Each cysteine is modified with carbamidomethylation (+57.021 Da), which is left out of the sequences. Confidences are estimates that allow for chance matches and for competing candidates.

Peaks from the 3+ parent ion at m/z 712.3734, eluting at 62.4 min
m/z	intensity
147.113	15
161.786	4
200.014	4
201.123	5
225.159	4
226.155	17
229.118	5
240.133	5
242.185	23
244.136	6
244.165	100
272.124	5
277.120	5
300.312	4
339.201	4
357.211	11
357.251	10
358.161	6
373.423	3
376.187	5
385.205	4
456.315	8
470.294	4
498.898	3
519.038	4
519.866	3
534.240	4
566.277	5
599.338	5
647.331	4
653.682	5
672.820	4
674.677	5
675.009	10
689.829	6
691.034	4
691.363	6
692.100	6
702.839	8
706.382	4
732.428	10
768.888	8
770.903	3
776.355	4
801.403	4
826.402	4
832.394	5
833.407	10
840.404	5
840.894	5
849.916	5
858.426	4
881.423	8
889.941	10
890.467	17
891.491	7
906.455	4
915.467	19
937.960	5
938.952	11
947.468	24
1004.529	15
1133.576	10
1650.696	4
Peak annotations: 147.113 is y1, 201.123 is internal-DI-CO, 225.159 is b2-NH3, 226.155 is y2-H2O, 229.118 is internal-DI, 242.185 is b2, 244.165 is y2, 339.201 is b3-H2O, 357.211 is b3, 357.251 is y3, 358.161 is internal-DIE, 376.187 is internal-FEV, 456.315 is y4, 470.294 is b4, 599.338 is b5, 674.677 is y17^3, 675.009 is y17^3 13C, 691.034 is prec-CH4SO^3, 691.363 is prec-CH4SO^3 13C, 706.382 is prec-H2O^3, 732.428 is y6, 768.888 is y13^2, 833.407 is y14^2, 840.404 is b14^2, 881.423 is b15-NH3^2, 889.941 is b15^2, 915.467 is y16-CH4SO^2, 937.960 is b16-NH3^2, 938.952 is y16-NH3^2, 947.468 is y16^2, 1004.529 is y9, 1133.576 is y10
Candidate sequences:
1. LKDIEKM[Oxidation]QENGTFEVLPK (almost certain)
Molecular formula: C94H155N23O31S
Theoretical neutral mass: 2134.0980 Da
Bonds covered: 12 of 17
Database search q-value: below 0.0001
Protein match: Small ribosomal subunit protein uS2 (rpsB, A0ABM5LWD6)
Observed mass: 2134.098 Da

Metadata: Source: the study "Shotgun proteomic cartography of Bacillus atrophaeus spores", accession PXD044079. Sample: Bacillus atrophaeus ATCC 9372. The sample was digested using trypsin. Instrument: Q Exactive HF.